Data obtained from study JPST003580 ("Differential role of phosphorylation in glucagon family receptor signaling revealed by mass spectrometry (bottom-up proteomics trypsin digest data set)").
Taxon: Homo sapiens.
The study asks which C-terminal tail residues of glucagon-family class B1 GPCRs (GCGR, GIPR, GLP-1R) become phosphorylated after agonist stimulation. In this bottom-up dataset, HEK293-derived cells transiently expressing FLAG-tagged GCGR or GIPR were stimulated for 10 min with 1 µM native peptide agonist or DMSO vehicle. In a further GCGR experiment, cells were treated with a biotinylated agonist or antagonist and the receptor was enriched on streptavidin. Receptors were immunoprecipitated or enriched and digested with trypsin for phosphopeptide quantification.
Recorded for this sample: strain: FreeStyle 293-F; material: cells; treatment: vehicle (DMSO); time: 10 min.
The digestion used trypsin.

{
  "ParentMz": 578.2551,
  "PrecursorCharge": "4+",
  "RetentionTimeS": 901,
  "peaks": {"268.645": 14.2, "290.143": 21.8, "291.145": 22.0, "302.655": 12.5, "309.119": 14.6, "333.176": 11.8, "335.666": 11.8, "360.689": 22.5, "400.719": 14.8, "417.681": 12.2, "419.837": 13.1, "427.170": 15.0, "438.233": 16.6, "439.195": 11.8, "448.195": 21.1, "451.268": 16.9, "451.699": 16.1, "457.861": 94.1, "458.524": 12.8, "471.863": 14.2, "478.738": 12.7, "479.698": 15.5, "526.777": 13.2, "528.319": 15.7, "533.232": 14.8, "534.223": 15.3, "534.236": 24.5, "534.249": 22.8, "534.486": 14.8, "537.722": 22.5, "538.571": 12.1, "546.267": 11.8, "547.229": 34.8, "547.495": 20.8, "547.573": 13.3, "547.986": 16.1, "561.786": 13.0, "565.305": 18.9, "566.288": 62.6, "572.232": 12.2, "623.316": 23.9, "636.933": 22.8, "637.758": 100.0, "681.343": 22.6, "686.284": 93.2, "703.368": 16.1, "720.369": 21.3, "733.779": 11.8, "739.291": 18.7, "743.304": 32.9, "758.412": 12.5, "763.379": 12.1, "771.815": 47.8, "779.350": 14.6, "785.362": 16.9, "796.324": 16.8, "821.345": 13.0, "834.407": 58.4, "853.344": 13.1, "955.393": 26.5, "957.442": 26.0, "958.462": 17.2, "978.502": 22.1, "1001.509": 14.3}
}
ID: (cam)-APKPDGPGGGPGGSHMGGNYGDDR
Confidence: very low
Precursor neutral mass: 2308.991 Da
Fragment matches: 290.143 [y2], 360.689 [b7++], 427.170 [y8++], 438.233 [internal PKPD], 451.268 [b4], 566.288 [b5], 623.316 [b6], 720.369 [b7], 739.291 [y6], 796.324 [y7], 834.407 [b9], 853.344 [y8]